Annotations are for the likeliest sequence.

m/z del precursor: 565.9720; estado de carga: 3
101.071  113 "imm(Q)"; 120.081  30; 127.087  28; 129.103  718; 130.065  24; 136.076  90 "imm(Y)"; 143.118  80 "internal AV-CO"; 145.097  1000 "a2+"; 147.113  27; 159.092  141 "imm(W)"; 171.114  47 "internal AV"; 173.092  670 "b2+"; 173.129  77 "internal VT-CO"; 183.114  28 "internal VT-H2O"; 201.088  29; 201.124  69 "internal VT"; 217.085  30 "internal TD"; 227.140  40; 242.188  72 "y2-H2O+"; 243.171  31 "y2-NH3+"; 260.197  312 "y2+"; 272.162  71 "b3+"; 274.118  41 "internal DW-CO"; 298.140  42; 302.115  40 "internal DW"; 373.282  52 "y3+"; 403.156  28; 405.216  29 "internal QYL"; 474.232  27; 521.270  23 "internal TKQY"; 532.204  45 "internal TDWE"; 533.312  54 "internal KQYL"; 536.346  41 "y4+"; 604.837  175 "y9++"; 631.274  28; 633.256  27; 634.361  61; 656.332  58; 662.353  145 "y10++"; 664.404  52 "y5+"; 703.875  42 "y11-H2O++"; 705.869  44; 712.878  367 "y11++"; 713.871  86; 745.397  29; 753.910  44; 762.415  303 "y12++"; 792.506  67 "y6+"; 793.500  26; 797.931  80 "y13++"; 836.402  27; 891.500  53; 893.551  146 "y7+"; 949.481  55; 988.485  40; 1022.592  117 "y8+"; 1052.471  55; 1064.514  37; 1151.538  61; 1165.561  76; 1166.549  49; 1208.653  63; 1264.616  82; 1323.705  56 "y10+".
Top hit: TAVTDWETKQYLKI
Match confidence: 0.99
Competing matches: none close
Calculated monoisotopic mass: 1694.8879 Da | Precursor mass error: +3.7 ppm | Intensity explained: 70% | Cleavages seen: 12 of 13 | Protein's organism: Methanococcus maripaludis | Stretches of unproven order: K13-I14

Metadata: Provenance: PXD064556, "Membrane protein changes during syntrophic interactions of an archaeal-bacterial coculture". Species listed for the study: Nitratidesulfovibrio vulgaris str. Hildenborough and Methanococcus maripaludis S2. Conditions of this sample: treatment: monoculture; material: whole cells; medium: CCMA medium, anaerobic, 37 °C; time: stationary phase. Proteins were proteolysed with trypsin. Fragmentation: HCD; instrument: Orbitrap Exploris 480.